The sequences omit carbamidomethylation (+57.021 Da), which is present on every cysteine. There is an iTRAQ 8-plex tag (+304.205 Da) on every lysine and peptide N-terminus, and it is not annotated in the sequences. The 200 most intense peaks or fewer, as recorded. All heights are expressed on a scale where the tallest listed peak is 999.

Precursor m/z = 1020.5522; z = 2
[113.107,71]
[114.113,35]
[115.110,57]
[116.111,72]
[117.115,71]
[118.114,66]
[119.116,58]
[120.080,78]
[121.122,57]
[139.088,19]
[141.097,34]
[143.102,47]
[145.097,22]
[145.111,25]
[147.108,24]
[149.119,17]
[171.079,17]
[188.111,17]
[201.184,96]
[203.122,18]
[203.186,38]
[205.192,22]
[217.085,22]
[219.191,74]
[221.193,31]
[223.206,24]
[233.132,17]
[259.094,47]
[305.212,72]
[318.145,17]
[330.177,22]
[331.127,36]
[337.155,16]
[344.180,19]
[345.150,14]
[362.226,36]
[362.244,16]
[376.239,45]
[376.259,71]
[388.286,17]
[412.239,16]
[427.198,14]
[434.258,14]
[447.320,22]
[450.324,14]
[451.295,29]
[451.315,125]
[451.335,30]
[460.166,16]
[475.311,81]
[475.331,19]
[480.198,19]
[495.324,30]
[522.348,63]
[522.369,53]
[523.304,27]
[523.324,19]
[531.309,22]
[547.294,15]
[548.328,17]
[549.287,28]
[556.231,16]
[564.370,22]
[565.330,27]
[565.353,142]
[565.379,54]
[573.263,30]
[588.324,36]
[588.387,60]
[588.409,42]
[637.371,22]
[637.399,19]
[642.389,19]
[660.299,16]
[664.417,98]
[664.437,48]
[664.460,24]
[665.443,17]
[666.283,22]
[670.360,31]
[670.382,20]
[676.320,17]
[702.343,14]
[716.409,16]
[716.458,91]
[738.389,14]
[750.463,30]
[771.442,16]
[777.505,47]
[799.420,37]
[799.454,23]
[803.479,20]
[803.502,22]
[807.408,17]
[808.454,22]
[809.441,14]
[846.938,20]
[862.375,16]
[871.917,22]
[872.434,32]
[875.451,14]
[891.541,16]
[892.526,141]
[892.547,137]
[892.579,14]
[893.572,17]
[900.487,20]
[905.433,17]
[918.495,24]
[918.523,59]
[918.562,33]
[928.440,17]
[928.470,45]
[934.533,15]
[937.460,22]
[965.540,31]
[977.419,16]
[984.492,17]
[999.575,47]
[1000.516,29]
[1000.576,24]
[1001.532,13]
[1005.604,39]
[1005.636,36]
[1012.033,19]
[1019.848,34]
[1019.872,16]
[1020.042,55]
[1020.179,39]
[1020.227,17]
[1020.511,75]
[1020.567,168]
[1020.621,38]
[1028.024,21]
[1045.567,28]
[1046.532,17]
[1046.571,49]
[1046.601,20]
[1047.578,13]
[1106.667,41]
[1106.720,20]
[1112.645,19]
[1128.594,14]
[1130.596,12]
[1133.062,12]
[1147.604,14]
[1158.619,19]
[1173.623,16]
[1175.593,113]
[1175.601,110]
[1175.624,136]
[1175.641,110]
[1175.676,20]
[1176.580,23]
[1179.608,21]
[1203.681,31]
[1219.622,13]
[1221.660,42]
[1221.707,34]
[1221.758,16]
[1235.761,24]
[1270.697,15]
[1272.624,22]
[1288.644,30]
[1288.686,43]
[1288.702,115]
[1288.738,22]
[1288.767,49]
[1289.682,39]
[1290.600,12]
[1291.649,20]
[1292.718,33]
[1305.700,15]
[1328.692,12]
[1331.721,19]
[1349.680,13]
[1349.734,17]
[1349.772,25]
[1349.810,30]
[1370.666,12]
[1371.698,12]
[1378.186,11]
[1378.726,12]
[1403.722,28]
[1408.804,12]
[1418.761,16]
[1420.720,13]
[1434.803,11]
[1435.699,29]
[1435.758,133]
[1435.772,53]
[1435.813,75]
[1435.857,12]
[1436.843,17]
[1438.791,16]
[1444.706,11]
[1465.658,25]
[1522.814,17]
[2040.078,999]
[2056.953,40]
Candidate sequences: {"AFFEEFSQLDAK": 0.90}
Theoretical neutral mass: 2039.0825 Da; Precursor error: +3.6 ppm; Intensity explained: 26%; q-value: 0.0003; Neutral mass: 2039.090 Da; Stretches of unproven order: A1-F2, S7-Q8
Interpreted peaks: 451.315 y1, 522.348 y2, 637.371 y3, 750.463 y4, 965.540 y6, 523.324 b2, 670.382 b3, 799.420 b4, 928.470 b5, 1290.600 b8, 1403.722 b9, 1272.624 b8-H2O, 495.324 a2, 642.389 a3, 1012.033 p-NH3++, 2040.078 p, 305.212 cleaved tag, 113.107 tag reporter, 114.113 tag reporter, 115.110 tag reporter, 116.111 tag reporter, 117.115 tag reporter, 118.114 tag reporter, 119.116 tag reporter, 121.122 tag reporter
Probable co-eluting peptide: GLLQSDQELFSTSGADTIDIVNK [z=3] - 475.311 b2, 565.353 y2, 716.458 b4, 777.505 y4, 1046.571 b7, 1106.667 y7, 1288.702 b9, 1292.718 y9, 1435.758 b10

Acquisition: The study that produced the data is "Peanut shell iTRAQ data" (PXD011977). The analysed material came from Arachis hypogaea. Conditions of this sample: run type: fraction series; material: shell; extract: high-pH reversed-phase peptide fraction; itraq channels: mixed treatment conditions. The proteins were cleaved with trypsin. Mass spectrometer: TripleTOF 5600.